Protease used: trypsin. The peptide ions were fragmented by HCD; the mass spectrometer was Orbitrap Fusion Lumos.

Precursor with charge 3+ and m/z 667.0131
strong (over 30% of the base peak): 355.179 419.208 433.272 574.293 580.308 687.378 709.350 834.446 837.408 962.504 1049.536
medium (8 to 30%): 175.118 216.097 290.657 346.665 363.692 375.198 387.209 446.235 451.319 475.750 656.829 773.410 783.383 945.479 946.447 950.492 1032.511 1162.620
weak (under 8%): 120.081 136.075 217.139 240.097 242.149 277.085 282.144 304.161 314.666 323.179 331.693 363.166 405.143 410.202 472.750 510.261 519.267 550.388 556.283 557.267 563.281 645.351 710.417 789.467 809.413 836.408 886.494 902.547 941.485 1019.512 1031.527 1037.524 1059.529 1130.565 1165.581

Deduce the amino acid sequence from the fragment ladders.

The neutral mass is 1998.017 Da for the 3+ precursor at m/z 667.0131.

From the C-terminus, the y series, with water plus one proton (19.018) as its origin:
y1 175.118: +156.100 = R
y2 304.161: +129.043 = E
y3 375.198: +71.037 = A
y4 446.235: +71.037 = A
y5 574.293: +128.058 = Q
y6 687.378: +113.085 = L/I
y7 834.446: +147.068 = F
y8 962.504: +128.058 = Q
y9 1049.536: +87.032 = S
y10 1162.620: +113.084 = L/I
From the final y ion to the full peptide (MH+): 836.40 = a gap that this step does not resolve

b ions read from the N-terminal end; the starting point is a proton (1.007):
b1 433.272: +432.265 = Q with the terminal +304.21
b2 580.308: +147.036 = M(+15.99)
b3 709.350: +129.042 = E
b4 837.408: +128.058 = Q
b5 950.492: +113.084 = L/I
b6 1037.524: +87.032 = S
b7 1165.581: +128.057 = Q

Answer: the peptide is (+304.21)-QM(+15.99)EQISQFLQAAER, with calculated mass 1998.017 Da. Caveat: nothing in these steps tells L from I.

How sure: very high, 99%
Peak labels:
m/z 120.081: Imm-F
m/z 175.118: y1+
m/z 216.097: internal SQ
m/z 242.149: internal QI
m/z 277.085: internal M(+15.99)E
m/z 304.161: y2+
m/z 363.166: internal SQF
m/z 375.198: y3+
m/z 405.143: internal M(+15.99)EQ
m/z 433.272: b1+
m/z 446.235: y4+
m/z 472.750: y8-H2O++
m/z 556.283: y5-H2O+
m/z 557.267: y5-NH3+
m/z 563.281: b2-NH3+
m/z 574.293: y5+
m/z 580.308: b2+
m/z 645.351: b3-CH4SO+
m/z 687.378: y6+
m/z 709.350: b3+
m/z 773.410: b4-CH4SO+
m/z 809.413: a4+
m/z 834.446: y7+
m/z 837.408: b4+
m/z 886.494: b5-CH4SO+
m/z 945.479: y8-NH3+
m/z 950.492: b5+
m/z 962.504: y8+
m/z 1019.512: b6-H2O+
m/z 1031.527: y9-H2O+
m/z 1032.511: y9-NH3+
m/z 1037.524: b6+
m/z 1049.536: y9+
m/z 1162.620: y10+
m/z 1165.581: b7+